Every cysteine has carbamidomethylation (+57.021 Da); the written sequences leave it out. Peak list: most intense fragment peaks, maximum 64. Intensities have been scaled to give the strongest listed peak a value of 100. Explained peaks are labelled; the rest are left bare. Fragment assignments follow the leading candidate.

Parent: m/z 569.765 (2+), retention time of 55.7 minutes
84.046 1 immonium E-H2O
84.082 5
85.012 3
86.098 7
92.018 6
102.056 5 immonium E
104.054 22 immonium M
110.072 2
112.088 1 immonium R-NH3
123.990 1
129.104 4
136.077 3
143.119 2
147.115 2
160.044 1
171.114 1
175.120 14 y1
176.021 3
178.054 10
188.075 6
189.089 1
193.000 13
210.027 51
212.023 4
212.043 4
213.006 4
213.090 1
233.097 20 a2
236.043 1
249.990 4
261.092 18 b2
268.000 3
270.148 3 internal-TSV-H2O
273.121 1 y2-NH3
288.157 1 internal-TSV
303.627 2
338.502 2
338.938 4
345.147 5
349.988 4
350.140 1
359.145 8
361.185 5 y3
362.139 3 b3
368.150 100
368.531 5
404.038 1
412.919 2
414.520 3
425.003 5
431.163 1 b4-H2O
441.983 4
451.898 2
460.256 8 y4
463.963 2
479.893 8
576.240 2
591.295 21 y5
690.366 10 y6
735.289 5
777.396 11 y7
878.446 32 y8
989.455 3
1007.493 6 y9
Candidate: METSVMVADR - 99%
Measured neutral mass: 1137.515 Da

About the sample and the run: Digested with trypsin. Source instrument: Q Exactive.